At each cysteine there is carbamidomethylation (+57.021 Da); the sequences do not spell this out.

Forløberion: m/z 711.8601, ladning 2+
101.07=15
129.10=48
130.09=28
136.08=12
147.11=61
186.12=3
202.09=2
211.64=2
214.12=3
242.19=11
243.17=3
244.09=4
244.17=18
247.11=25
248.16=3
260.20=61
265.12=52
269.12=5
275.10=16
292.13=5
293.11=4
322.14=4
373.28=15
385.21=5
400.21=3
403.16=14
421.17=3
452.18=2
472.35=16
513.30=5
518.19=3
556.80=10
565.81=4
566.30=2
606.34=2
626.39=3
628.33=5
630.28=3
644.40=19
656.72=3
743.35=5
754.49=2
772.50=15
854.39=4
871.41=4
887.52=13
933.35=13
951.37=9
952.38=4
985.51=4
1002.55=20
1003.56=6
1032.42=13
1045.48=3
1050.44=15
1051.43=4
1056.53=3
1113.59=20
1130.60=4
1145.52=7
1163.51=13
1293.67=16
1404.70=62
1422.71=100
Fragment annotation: 1422.71 [prec], 147.11 [y1], 260.20 [y2], 265.12 [a2], 129.10 [y1-H2O], 130.09 [y1-NH3], 1002.55 [y9], 1113.59 [y10-NH3], 644.40 [y6], 472.35 [y4], 1293.67 [y11], 275.10 [b2-H2O], 772.50 [y7], 1050.44 [b9], 373.28 [y3], 101.07 [Q immonium], 403.16 [b3-H2O], 887.52 [y8], 933.35 [b8-H2O], 1032.42 [b9-H2O], 1163.51 [b10], 136.08 [Y immonium], 242.19 [y2-H2O], 556.80 [y10-H2O++], 951.37 [b8], 1145.52 [b10-H2O], 385.21 [int(GDVI)], 292.13 [int(YQ)], 565.81 [y10++], 293.11 [b2], 1130.60 [y10], 244.09 [int(QD)], 985.51 [y9-NH3], 243.17 [y2-NH3], 518.19 [b4-H2O], 186.12 [int(KG)], 421.17 [b3], 626.39 [y6-H2O], 754.49 [y7-H2O]
Top candidate: EYQDDKGDVILK, 0.99
Molecular formula: C62H99N15O23; Theoretical neutral mass: 1421.7038 Da; Mass error: +1.3 ppm; Share of listed intensity explained: 79%; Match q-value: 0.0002; Species: Verticillium dahliae; Neutral mass: 1421.706 Da; Residues whose order the peaks leave open: G7-D8

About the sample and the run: Sampled organism(s): Verticillium dahliae JR2. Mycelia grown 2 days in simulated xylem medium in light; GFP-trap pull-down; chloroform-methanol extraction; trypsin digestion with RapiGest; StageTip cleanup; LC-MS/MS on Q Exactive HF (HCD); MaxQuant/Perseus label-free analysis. The sample: strain: JR2; material: mycelium; medium: simulated xylem medium; time: 2 days; extract: GFP pull-down eluate. The proteins were cleaved with trypsin. Acquisition was done on Q Exactive HF. The peak lists were processed by MaxQuant, which moves fragments of known charge to their 1+ m/z.